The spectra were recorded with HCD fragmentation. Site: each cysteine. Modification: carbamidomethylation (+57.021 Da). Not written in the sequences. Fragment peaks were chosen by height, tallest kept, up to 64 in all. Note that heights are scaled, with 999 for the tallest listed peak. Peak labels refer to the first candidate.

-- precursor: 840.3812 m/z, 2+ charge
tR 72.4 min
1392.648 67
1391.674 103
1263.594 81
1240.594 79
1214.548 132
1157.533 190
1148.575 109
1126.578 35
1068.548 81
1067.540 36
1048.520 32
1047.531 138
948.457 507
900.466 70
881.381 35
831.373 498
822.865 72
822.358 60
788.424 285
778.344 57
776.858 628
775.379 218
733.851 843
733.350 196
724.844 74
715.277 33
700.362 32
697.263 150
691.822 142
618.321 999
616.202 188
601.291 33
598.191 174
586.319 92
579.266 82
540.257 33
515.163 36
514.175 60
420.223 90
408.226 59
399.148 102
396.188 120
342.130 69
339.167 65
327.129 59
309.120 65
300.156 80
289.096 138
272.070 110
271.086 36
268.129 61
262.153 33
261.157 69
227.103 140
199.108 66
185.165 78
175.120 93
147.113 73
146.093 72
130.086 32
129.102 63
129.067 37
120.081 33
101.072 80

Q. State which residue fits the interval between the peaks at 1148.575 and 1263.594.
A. A residue mass of 115.027, that of aspartate (D), matches the observed gap of 115.019.

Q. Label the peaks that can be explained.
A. y1 +R at 175.12; y2 +S at 262.15; y4 +GT at 420.22; y6 +PT at 618.32; y8 +GL at 788.42; y9 +C at 948.46; y10 +V at 1047.53; y11 +T at 1148.58; y12 +D at 1263.59; y13 +Q at 1391.67; b2 +QC at 289.10; y6-NH3 at 601.29; b2-H2O at 271.09; b2-NH3 at 272.07; b3-H2O at 399.15; b4-H2O at 514.18; b4-NH3 at 515.16; b5-NH3 at 616.20; b6-NH3 at 715.28; a1 at 101.07; precursor-H2O^2+ at 831.37; PT internal at 199.11

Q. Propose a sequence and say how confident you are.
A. QCQDTVCGLPTGTSR, secure

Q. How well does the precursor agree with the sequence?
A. Calculated m/z: 840.3774; error: +4.5 ppm.

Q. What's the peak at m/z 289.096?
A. The annotation at m/z 289.096 is b2, which stands for the first 2 residues (QC), charge 1+.

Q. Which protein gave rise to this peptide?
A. Mucin-2 (MUC2, Q02817), residues 5263 to 5277.